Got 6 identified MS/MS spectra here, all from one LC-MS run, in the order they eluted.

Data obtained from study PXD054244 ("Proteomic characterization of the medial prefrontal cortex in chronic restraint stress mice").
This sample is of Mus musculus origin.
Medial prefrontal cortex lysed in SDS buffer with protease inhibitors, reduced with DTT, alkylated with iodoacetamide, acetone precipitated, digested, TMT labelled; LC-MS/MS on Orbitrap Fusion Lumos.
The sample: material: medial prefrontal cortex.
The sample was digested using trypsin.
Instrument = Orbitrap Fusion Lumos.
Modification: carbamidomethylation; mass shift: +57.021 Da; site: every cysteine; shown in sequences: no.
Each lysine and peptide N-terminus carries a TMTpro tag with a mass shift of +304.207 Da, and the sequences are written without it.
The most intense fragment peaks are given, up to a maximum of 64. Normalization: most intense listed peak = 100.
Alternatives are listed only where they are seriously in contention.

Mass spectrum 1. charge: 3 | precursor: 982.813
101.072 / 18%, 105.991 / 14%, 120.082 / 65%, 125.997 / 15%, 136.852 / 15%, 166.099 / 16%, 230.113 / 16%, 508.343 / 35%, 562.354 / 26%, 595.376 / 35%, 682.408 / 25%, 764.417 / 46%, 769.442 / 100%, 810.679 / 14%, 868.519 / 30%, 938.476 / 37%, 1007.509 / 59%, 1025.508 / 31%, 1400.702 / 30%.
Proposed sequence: GSLSDSSSFLDTQCDSSVSSSGK
Probability correct: 90%
Elemental formula: C108[13C]14H198N28[15N]4O49S | Matched intensity: 88% | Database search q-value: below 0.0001 | Species: Mus musculus
Matched peaks:
mz,ion
101.072,immonium Q
120.082,immonium F
230.113,int. TQ
508.343,y2+
562.354,b3+
595.376,y3+
682.408,y4+
764.417,b5+
769.442,y5+
868.519,y6+
938.476,b7+
1007.509,b8-H2O+
1025.508,b8+
1400.702,b11+

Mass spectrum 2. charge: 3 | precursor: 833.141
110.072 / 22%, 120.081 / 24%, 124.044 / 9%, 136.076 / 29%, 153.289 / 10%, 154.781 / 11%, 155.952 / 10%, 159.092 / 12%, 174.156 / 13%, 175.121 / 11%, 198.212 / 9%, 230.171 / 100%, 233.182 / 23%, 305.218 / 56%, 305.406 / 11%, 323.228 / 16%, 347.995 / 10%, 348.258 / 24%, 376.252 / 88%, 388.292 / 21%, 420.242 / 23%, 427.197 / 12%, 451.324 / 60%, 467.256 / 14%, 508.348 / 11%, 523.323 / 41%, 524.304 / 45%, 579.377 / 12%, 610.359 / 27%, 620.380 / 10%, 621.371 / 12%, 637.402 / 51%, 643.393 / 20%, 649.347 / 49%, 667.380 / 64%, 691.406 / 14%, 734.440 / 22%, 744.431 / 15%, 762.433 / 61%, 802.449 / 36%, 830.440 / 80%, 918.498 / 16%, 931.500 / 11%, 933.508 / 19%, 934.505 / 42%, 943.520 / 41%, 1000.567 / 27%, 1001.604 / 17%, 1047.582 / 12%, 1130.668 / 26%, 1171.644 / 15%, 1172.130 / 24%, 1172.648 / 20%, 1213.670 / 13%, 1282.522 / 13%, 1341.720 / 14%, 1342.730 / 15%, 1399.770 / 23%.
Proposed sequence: AFSGYLGPDESKWK
Probability correct: 99%
Elemental formula: C98[13C]21H180N20[15N]6O31 | Matched intensity: 43% | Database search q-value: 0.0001 | Species: Mus musculus
Matched peaks:
mz,ion
120.081,immonium F
136.076,immonium Y
159.092,immonium W
305.218,intact tag
348.258,a1+
376.252,b1+
451.324,y1+
523.323,b2+
610.359,b3+
620.380,y2-NH3+
637.402,y2+
643.393,y5++
667.380,b4+
802.449,a5+
830.440,b5+
943.520,b6+

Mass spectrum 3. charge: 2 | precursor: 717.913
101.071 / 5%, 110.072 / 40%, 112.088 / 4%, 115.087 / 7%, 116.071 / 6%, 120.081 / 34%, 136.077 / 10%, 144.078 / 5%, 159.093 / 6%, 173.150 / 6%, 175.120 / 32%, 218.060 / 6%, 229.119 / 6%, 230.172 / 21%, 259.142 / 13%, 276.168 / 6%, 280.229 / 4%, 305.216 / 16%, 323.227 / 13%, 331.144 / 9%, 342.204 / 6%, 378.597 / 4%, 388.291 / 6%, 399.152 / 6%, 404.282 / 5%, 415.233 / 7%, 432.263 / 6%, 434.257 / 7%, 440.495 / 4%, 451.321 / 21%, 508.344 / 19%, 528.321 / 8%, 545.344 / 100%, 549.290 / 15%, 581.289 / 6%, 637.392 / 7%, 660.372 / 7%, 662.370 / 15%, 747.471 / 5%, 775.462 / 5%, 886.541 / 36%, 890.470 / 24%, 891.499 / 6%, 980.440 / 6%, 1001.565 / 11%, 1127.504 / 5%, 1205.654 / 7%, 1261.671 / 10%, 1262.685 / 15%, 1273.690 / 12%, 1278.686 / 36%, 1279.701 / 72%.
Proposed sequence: EDLIDLGVTR
Probability correct: 99%
Elemental formula: C56[13C]7H108N14[15N]2O21 | Matched intensity: 42% | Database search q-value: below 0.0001 | Species: Mus musculus
Matched peaks:
mz,ion
112.088,immonium R-NH3
175.120,y1+
259.142,y2-NH3+
276.168,y2+
305.216,intact tag
342.204,int. DLI
415.233,y4-NH3+
432.263,y4+
434.257,b1+
528.321,y5-NH3+
545.344,y5+
549.290,b2+
660.372,y6+
662.370,b3+
775.462,b4+
886.541,y8+
890.470,b5+
1001.565,y9+

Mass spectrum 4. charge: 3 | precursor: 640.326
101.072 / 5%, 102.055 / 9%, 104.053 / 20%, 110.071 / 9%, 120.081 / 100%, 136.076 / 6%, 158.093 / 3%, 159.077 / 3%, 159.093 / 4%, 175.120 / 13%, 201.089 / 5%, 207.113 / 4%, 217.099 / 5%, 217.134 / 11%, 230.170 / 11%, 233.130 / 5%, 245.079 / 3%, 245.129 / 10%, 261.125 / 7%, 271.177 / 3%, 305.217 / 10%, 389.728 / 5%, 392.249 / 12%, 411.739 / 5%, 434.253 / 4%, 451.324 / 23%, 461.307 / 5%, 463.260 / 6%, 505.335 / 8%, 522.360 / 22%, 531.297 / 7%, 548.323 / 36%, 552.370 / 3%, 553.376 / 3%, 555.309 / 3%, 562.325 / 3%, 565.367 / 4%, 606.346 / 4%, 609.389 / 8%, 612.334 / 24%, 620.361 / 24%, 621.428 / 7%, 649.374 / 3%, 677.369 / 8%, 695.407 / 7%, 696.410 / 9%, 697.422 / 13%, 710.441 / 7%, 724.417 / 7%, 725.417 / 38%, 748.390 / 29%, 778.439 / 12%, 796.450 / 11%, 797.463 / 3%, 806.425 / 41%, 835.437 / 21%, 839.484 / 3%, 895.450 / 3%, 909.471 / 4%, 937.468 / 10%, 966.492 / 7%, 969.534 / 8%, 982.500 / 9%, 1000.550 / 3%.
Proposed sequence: SIDEGMFSAEPYLR
Probability correct: 99%
Elemental formula: C79[13C]7H132N18[15N]2O27S | Matched intensity: 51% | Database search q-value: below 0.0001 | Species: Mus musculus
Matched peaks:
mz,ion
102.055,immonium E
104.053,immonium M
120.081,immonium F
136.076,immonium Y
158.093,y1-NH3+
159.077,int. SA
175.120,y1+
201.089,int. AE
233.130,int. PY-CO
245.079,int. DE
261.125,int. PY
271.177,y2-NH3+
305.217,intact tag
392.249,b1+
505.335,b2+
531.297,y4-NH3+
548.323,y4+
620.361,b3+
677.369,y5+
806.425,b5+
835.437,y7+
909.471,a6+
937.468,b6+
982.500,y8+
Apparently also in the isolation window: SYGIPFIETSAK (3+, m/z 641.04): y1+ 451.324, y2+ 522.360, b2+ 555.309, y3+ 609.389, b3+ 612.334, y4+ 710.441, b4+ 725.417, y5+ 839.484

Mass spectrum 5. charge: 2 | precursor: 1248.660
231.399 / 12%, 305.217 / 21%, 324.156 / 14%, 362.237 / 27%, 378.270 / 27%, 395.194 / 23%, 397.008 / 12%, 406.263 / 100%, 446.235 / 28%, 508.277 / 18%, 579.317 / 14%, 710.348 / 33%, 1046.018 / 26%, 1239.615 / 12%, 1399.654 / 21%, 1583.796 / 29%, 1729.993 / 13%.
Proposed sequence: TPPEAIALCSSLLEYTPSSR
Probability correct: 90%
Elemental formula: C103[13C]7H179N25[15N]2O36S | Matched intensity: 85% | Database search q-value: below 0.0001 | Species: Mus musculus
Matched peaks:
mz,ion
305.217,intact tag
324.156,int. PPE
378.270,a1+
395.194,int. PPEA
406.263,b1+
446.235,y4+
508.277,int. PPEAI
579.317,int. PPEAIA
710.348,y6+
1046.018,y19++
1239.615,y11+
1399.654,y12+
1583.796,y14+

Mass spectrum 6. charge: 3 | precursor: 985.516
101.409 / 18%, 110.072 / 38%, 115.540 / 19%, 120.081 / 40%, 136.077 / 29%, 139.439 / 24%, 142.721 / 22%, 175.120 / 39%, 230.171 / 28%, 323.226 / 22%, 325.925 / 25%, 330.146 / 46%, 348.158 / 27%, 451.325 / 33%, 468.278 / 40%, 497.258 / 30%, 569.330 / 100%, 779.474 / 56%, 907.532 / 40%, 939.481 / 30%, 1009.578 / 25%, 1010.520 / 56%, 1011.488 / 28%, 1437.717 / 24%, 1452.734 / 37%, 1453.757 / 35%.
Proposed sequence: YTPLQTPYSFPTMLALAEEGQHR
Probability correct: 90%
Elemental formula: C128[13C]7H205N31[15N]2O39S | Matched intensity: 67% | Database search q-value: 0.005 | Species: Mus musculus
Matched peaks:
mz,ion
110.072,immonium H
120.081,immonium F
136.077,immonium Y
175.120,y1+
330.146,int. PYS-H2O
348.158,int. PYS
468.278,b1+
497.258,y4+
569.330,b2+
779.474,b4+
907.532,b5+
939.481,y8+
1010.520,y9+
1452.734,y13+